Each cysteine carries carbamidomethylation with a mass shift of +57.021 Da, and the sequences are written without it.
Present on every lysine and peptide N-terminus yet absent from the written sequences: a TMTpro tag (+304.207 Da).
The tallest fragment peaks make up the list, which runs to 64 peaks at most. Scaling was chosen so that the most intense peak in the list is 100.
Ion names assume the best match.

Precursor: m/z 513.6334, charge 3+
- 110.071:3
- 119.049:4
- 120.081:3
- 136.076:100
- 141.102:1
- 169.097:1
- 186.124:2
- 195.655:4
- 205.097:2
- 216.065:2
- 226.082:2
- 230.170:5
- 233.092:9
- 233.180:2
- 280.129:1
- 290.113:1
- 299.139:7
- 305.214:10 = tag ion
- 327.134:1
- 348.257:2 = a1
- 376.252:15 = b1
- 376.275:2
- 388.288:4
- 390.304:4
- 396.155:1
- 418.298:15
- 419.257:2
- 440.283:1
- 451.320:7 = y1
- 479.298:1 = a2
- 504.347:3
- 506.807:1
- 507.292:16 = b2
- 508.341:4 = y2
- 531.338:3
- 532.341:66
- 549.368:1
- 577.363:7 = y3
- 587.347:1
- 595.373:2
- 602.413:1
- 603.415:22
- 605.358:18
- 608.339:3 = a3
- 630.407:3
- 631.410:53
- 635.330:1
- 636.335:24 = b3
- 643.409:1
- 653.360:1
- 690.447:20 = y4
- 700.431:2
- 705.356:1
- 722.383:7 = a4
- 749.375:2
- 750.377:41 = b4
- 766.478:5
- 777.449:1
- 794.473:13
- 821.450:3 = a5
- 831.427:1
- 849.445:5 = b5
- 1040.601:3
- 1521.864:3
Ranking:
#1 AMENVLS[Dehydrated]GK (75%)
Observed mass: 1537.878 Da

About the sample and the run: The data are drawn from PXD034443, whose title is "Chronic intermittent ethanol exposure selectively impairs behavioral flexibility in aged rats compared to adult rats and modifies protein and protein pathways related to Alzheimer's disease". Sample: Rattus norvegicus. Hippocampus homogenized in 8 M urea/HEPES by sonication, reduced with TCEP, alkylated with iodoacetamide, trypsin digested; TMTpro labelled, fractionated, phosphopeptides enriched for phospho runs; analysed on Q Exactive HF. Conditions of this sample: material: hippocampus; time: young adult (8 weeks old at start); tmt mix: ethanol gavage and water gavage rats; fraction: 8. The sample was digested using trypsin. Acquired on Q Exactive HF.